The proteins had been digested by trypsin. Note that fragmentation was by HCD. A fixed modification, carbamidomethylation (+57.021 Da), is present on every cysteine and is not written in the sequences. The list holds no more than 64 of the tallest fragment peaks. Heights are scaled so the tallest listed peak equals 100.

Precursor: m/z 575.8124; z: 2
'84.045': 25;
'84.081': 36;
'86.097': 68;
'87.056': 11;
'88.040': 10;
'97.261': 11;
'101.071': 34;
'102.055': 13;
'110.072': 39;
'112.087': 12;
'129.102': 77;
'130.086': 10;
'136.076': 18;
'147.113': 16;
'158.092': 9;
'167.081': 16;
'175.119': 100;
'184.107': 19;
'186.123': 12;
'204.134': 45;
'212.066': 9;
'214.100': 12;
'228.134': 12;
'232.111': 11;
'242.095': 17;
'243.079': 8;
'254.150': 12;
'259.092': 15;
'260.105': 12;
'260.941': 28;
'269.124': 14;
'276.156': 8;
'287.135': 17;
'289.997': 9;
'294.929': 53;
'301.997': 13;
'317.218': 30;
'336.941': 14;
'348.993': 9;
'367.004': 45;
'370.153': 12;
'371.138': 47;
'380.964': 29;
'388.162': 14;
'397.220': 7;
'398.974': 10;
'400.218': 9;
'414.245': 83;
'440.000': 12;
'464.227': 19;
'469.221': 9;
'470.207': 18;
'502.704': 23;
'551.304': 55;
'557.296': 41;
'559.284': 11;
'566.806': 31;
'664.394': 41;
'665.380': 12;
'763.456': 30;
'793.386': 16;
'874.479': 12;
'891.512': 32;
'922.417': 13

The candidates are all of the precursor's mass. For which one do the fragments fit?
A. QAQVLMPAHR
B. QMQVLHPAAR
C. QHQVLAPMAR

B, sequence QMQVLHPAAR.

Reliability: 0.99
Ions assigned:
84.045 → immonium Q-NH3
86.097 → immonium L/I
101.071 → a1
110.072 → immonium H
112.087 → immonium R-NH3
158.092 → y1-NH3
175.119 → y1
228.134 → int. QV
232.111 → a2
242.095 → b2-H2O
243.079 → b2-NH3
260.105 → b2
276.156 → y5^2
370.153 → b3-H2O
371.138 → b3-NH3
388.162 → b3
397.220 → y4-NH3
414.245 → y4
469.221 → b4-H2O
470.207 → b4-NH3
551.304 → y5
566.806 → precursor-H2O^2
664.394 → y6
763.456 → y7
874.479 → y8-NH3
891.512 → y8